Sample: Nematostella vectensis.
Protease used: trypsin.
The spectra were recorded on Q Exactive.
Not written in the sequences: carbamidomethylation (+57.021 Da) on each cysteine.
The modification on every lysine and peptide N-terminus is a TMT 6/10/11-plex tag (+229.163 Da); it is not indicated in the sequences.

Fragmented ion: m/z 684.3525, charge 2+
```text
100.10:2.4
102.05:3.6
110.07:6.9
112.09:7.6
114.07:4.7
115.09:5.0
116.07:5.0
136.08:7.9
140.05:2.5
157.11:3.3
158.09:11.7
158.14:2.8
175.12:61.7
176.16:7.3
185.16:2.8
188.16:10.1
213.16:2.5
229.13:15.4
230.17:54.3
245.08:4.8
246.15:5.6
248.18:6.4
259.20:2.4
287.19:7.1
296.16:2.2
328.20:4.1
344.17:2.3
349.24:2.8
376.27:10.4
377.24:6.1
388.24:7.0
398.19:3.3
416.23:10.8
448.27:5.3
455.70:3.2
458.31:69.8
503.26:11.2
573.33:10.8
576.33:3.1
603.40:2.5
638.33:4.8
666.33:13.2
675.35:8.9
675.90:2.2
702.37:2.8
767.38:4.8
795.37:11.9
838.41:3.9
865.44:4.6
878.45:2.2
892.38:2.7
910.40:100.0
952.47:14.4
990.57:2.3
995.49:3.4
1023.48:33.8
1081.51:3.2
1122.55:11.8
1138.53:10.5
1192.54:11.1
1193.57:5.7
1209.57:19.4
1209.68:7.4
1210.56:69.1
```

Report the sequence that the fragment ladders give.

The precursor at m/z 684.3525 with charge 2+ has a neutral mass of 1366.690 Da.

The y ions, taken from the C-terminus, build up from water plus a proton (19.018):
y1 175.12: +156.10 = R
y2 246.15: +71.03 = A
y4 458.31: +212.16 = a gap consistent with L/I + V
y5 573.33: +115.02 = D
y6 702.37: +129.04 = E
y7 865.44: +163.07 = Y
y8 952.47: +87.03 = S
y9 1081.51: +129.04 = E
End of the y ladder to MH+: 286.19 = G with the terminal +229.16

For the b series, read from the N-terminus and start from a proton (1.007):
b1 287.19: +286.18 = G with the terminal +229.16
b2 416.23: +129.04 = E
b3 503.26: +87.03 = S
b4 666.33: +163.07 = Y
b5 795.37: +129.04 = E
b6 910.40: +115.03 = D
b7 1023.48: +113.08 = L/I
b8 1122.55: +99.07 = V
Delta (MH+ - H2O - last b): 227.14 = a gap consistent with A + R, or L/I + N, or Q + V

The matched sequence, GESYEDLVAR, has a theoretical mass of 1366.693 Da. The steps do not tell L from I, so the letters chosen there are not shown by the ladders.

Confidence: 0.99
Assignments:
  910.40 b6
  458.31 y4
  175.12 y1
  230.17 intact tag
  1023.48 b7
  229.13 y2-NH3
  952.47 y8
  666.33 b4
  795.37 b5
  1122.55 b8
  158.09 y1-NH3
  503.26 b3
  416.23 b2
  573.33 y5
  675.35 precursor-H2O²⁺
  136.08 imm Y
  112.09 imm R-NH3
  287.19 b1
  388.24 a2
  246.15 y2
  638.33 a4
  245.08 internal ED
  767.38 a5
  865.44 y7
  328.20 y3-NH3
  102.05 imm E
  995.49 a7
  157.11 y1-H2O
  1081.51 y9
  185.16 internal LV-CO
  702.37 y6
  892.38 b6-H2O
  213.16 internal LV
  259.20 a1